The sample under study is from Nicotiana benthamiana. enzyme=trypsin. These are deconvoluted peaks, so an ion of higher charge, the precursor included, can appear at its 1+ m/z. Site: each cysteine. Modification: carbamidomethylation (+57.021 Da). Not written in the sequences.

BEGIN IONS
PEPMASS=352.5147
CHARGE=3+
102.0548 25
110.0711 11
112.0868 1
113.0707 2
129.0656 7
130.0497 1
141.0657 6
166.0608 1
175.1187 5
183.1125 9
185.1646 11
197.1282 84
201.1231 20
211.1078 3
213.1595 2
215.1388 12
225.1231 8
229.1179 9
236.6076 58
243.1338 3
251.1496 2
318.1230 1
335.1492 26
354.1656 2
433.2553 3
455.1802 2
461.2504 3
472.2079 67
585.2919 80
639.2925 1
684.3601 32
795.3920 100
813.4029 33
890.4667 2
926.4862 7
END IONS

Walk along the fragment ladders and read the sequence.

At charge 3+, a precursor m/z of 352.5147 gives a neutral mass of 1054.522 Da.

y series, reading in from the C-terminus, initial value water plus a proton (19.018):
y1 175.1187: +156.1009 = R
y2 335.1492: +160.0305 = C(+57.02)
y3 472.2079: +137.0587 = H
y4 585.2919: +113.0840 = L/I
y5 684.3601: +99.0682 = V
y6 813.4029: +129.0428 = E
y7 926.4862: +113.0833 = L/I
From the final y ion to the full peptide (MH+): 129.04 = E

Answer: the peptide is ELEVIHCR, with calculated mass 1054.523 Da. The masses do not tell L from I, so that choice is not read from the ladders.

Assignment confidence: confident, 99%
Fragment assignments:
* 175.1187 = y1
* 335.1492 = y2
* 472.2079 = y3
* 236.6076 = y3++
* 585.2919 = y4
* 684.3601 = y5
* 813.4029 = y6
* 926.4862 = y7
* 243.1338 = b2
* 318.1230 = y2-NH3
* 455.1802 = y3-NH3
* 795.3920 = y6-H2O
* 225.1231 = b2-H2O
* 354.1656 = b3-H2O
* 102.0548 = a1
* 215.1388 = a2
* 185.1646 = internal VI-CO
* 201.1231 = internal EV-CO
* 211.1078 = internal EV-H2O
* 213.1595 = internal VI
* 229.1179 = internal EV
* 251.1496 = internal IH
* 110.0711 = Imm-H
* 112.0868 = Imm-R-NH3